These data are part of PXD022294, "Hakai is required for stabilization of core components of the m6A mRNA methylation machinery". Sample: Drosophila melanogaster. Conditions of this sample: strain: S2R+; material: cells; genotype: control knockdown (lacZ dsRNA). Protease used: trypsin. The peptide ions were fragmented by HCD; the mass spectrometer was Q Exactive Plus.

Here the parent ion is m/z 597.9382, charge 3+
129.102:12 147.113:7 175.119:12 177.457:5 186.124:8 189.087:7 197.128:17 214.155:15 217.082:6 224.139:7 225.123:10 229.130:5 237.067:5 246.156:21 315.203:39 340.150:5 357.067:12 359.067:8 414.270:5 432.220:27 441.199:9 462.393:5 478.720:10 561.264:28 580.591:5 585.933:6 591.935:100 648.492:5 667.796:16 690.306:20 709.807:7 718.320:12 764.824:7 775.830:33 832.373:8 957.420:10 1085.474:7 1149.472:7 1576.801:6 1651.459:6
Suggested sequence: QLDTGKSEDQEEGEAR
Confidence in the match: confident, 99%
PTMs: none | Chemical formula: C70H114N22O33 | Precursor error: +0.5 ppm | Bond coverage: 10 of 15 | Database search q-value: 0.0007 | Neutral mass: 1790.793 Da | Stretches of unproven order: G5-K6, S7-Q10, G13-E14
Peak labels:
129.102 12 n/a
147.113 7 n/a
175.119 12 y(1)
177.457 5 n/a
186.124 8 internal GK
189.087 7 internal DT-CO
197.128 17 n/a
214.155 15 a(2)
217.082 6 internal DT
224.139 7 b(2)-H2O
225.123 10 b(2)-NH3
229.130 5 y(2)-NH3
237.067 5 n/a
246.156 21 y(2)
315.203 39 n/a
340.150 5 b(3)-NH3
357.067 12 n/a
359.067 8 n/a
414.270 5 n/a
432.220 27 y(4)
441.199 9 b(4)-NH3
462.393 5 n/a
478.720 10 b(9)-H2O 2+
561.264 28 y(5)
580.591 5 n/a
585.933 6 n/a
591.935 100 p-H2O 3+
648.492 5 n/a
667.796 16 y(12) 2+
690.306 20 y(6)
709.807 7 y(13)-NH3 2+
718.320 12 y(13) 2+
764.824 7 b(14)-H2O 2+
775.830 33 y(14) 2+
832.373 8 y(15) 2+
957.420 10 b(9)-NH3
1085.474 7 b(10)-NH3
1149.472 7 y(10)
1576.801 6 n/a
1651.459 6 n/a